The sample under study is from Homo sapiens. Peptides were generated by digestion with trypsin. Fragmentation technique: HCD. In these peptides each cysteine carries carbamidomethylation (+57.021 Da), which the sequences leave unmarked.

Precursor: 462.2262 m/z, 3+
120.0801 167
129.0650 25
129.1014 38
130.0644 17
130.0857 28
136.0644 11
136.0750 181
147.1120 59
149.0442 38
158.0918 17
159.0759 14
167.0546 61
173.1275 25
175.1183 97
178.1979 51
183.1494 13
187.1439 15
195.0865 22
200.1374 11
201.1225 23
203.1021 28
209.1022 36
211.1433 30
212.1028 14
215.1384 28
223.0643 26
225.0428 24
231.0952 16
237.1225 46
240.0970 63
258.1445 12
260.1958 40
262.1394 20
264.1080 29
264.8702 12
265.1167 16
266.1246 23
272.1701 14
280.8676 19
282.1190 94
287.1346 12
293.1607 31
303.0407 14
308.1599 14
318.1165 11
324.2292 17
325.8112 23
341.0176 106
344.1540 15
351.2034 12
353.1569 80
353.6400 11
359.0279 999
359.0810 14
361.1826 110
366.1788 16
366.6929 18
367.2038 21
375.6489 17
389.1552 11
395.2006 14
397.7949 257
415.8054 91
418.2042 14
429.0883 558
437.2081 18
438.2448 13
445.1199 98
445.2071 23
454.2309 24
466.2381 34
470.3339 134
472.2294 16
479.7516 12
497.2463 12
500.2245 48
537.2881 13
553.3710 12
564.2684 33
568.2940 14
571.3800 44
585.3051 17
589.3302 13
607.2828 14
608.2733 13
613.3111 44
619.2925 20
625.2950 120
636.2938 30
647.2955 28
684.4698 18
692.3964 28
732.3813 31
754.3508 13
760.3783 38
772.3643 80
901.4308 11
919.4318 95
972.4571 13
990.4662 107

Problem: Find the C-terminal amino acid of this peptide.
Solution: Arginine [R].

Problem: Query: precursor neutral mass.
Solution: Neutral mass = 3 × (m/z − 1.00728) = 1383.657 Da.

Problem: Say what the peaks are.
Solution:
175.12 → y1 +R
361.18 → y3 +GE
625.30 → y5 +YT
772.36 → y6 +F
919.43 → y7 +F
990.47 → y8 +A
564.27 → y9²⁺ +H
636.29 → y11²⁺ +SG
201.12 → b2 +IS
258.14 → b3 +G
395.20 → b4 +H
466.24 → b5 +A
613.31 → b6 +F
760.38 → b7 +F
158.09 → y1-NH3
287.13 → y2-NH3
344.15 → y3-NH3
445.21 → y4-NH3
607.28 → y5-H2O
608.27 → y5-NH3
754.35 → y6-H2O
901.43 → y7-H2O
972.46 → y8-H2O
173.13 → a2
438.24 → a5
732.38 → a7
264.11 → int(SGH-H2O)
266.12 → int(GHA)
282.12 → int(SGH)
353.16 → int(SGHA)
366.18 → int(AFF)
120.08 → imm(F)
136.08 → imm(Y)

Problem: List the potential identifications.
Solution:
1. ISGHAFFYTGER (very high)

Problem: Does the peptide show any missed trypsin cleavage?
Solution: No, none.

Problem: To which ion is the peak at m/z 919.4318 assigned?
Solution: The identity of the m/z 919.4318 peak is y7: the last 7 residues (FFYTGER), charge 1+.

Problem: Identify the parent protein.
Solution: Meprin A subunit alpha (MEP1A, Q16819), residues 697 to 708.